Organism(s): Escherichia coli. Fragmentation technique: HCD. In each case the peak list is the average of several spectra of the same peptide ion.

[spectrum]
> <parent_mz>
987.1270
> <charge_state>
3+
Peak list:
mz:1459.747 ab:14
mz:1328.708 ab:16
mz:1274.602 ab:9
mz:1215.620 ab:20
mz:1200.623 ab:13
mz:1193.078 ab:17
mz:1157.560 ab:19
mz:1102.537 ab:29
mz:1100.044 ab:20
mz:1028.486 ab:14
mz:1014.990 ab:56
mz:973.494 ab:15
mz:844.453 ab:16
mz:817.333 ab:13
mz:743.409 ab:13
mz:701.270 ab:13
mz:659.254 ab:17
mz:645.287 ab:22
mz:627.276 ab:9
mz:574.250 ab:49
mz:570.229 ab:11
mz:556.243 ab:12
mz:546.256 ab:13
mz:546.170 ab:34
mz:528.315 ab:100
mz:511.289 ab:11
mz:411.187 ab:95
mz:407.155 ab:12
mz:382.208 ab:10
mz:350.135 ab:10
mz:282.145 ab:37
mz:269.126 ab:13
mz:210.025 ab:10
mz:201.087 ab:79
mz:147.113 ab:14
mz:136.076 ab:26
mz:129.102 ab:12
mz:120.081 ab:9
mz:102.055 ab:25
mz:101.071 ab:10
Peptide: Q(pyro)VAEYADGIGPDYHMLIEETSQPGN(deam)IK
How sure: 55%
Assignments:
411.187	b4
574.250	b5
282.145	b3
136.076	Imm-Y
102.055	Imm-E
645.287	b6
147.113	y1
546.256	a5
817.333	b8
129.102	y1-H2O
407.155	int YADG
556.243	b5-H2O
101.071	Imm-Q
350.135	int YAD
627.276	b6-H2O